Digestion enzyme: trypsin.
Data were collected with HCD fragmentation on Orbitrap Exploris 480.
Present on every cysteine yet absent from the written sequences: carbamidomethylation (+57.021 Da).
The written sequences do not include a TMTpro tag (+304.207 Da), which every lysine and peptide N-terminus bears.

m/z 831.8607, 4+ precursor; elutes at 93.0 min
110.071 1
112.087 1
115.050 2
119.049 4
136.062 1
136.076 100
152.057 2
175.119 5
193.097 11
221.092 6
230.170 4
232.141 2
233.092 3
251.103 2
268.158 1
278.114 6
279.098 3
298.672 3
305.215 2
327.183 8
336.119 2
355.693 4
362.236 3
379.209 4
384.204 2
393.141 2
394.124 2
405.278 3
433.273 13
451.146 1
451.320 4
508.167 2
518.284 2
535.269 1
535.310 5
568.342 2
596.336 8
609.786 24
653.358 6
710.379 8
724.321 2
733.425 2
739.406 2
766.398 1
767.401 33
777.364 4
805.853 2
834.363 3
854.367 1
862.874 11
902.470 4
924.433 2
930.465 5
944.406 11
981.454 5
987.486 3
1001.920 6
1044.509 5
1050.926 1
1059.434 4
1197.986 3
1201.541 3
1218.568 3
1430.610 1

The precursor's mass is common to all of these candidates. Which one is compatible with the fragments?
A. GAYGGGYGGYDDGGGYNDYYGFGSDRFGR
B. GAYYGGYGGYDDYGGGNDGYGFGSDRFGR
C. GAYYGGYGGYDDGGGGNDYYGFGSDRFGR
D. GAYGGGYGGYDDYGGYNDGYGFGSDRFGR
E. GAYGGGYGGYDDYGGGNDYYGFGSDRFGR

GAYGGGYGGYDDYGGYNDGYGFGSDRFGR, listed as D.

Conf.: 0.99
Assigned peaks: 112.087 (immonium R-NH3); 115.050 (int GG); 136.076 (immonium Y); 175.119 (y1); 193.097 (int YG-CO); 221.092 (int YG); 232.141 (y2); 251.103 (int YD-CO); 268.158 (y4 2+); 278.114 (int YN); 279.098 (int YD); 305.215 (cleaved tag); 336.119 (int GYD); 362.236 (b1); 379.209 (y3); 393.141 (int YND); 394.124 (int YDD); 405.278 (a2); 433.273 (b2); 451.146 (int GYDD); 518.284 (y4-NH3); 535.310 (y4); 568.342 (a3); 596.336 (b3); 609.786 (y11 2+); 653.358 (b4); 710.379 (b5); 724.321 (y13 2+); 739.406 (a6); 767.401 (b6); 777.364 (y7-NH3); 805.853 (y14 2+); 834.363 (y15 2+); 854.367 (y16-NH3 2+); 862.874 (y16 2+); 902.470 (a7); 924.433 (y8-NH3); 930.465 (b7); 944.406 (y17 2+); 981.454 (y9-NH3); 987.486 (b8); 1001.920 (y18 2+); 1044.509 (b9); 1050.926 (y19-NH3 2+); 1059.434 (y19 2+); 1197.986 (y22 2+); 1201.541 (y11-NH3); 1218.568 (y11); 1430.610 (y13-NH3)